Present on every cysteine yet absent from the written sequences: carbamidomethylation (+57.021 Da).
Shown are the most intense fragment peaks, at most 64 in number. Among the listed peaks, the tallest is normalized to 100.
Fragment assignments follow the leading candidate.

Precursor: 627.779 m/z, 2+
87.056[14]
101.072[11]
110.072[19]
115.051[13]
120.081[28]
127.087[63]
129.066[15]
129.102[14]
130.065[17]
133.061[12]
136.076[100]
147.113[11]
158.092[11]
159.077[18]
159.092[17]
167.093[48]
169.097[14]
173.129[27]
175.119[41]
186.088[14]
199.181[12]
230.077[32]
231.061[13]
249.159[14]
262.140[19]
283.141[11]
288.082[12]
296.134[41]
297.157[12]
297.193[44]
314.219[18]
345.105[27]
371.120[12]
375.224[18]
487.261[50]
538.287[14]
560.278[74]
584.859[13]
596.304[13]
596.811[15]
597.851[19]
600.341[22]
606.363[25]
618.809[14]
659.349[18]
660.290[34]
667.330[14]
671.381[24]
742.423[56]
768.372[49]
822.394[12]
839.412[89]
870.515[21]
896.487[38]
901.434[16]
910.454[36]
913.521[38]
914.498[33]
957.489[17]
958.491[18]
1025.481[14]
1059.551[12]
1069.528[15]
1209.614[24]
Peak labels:
87.06,a2
115.05,b2
129.10,y1-H2O
136.08,immonium Y
147.11,y1
230.08,b3
262.14,y2
288.08,int(GDD)
345.11,b4
375.22,y3
538.29,y4
667.33,y5
768.37,y6
822.39,y7-NH3
839.41,y7
910.45,y8
1025.48,y9
Sequence: GGDDAATEYLDK (confidence 0.99)
Mods: none; Molecular formula: C52H79N13O23; Bond coverage: 10 of 11; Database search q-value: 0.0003

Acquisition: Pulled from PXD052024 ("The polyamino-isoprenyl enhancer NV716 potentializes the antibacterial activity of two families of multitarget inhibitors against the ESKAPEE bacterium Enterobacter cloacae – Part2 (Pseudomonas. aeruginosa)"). The sample comes from Pseudomonas aeruginosa BWHPSA046. Sample details: strain: PAO1; material: total cell lysate; extract: streptavidin enrichment of desthiobiotin-clicked proteins. The proteins were cleaved with trypsin. The peptides were measured on Q Exactive Plus. Processing: isotope clusters collapsed and converted to charge 1; other peaks left as measured.